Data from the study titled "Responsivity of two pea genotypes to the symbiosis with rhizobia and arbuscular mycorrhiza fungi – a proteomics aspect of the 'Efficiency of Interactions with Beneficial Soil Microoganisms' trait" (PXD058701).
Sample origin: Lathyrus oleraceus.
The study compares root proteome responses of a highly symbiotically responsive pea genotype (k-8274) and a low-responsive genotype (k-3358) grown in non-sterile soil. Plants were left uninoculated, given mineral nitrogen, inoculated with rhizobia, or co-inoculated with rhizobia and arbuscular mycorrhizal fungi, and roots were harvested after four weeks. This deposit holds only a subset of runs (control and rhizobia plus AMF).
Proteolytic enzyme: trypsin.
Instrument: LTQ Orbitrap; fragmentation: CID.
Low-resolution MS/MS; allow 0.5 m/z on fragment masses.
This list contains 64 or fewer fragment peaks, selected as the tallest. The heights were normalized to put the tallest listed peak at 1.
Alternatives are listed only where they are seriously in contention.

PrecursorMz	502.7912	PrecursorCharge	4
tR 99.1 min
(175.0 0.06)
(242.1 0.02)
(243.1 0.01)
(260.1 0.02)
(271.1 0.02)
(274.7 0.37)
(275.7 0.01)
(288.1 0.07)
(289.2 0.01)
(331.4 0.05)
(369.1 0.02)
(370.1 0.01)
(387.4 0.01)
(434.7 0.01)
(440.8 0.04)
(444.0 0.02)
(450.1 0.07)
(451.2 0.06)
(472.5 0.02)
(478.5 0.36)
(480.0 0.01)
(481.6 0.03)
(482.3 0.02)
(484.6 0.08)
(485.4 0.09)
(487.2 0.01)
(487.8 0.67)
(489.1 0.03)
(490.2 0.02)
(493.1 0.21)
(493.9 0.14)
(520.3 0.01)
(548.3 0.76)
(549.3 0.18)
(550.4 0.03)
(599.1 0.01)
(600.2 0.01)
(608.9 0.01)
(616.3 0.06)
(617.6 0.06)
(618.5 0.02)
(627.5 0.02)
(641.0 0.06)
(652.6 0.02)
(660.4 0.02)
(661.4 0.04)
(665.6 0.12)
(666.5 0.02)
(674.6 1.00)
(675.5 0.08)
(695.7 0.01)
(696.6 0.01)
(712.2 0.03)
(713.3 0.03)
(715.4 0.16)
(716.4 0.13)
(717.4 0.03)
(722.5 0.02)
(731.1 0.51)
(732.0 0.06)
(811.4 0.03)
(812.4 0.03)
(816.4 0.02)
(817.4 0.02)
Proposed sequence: KLFLLEHHDTIIPYLR - 99%
Mods: none
Chemical formula: C96H150N24O23
Bond coverage: 5 of 15
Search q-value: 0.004
Protein: Lipoxygenase (KIW84_045830, A0A9D4XK01)
Location: 459-474
Species: Pisum sativum
Precursor neutral mass: 2007.136 Da
Peak assignments: y1 175.0 | b2 242.1 | y4²⁺ 274.7 | y2 288.1 | b4-NH3 485.4 | b12³⁺ 487.8 | y4 548.3 | y4 13C 549.3 | y5 661.4 | b11-H2O²⁺ 665.6 | b11²⁺ 674.6 | b12²⁺ 731.1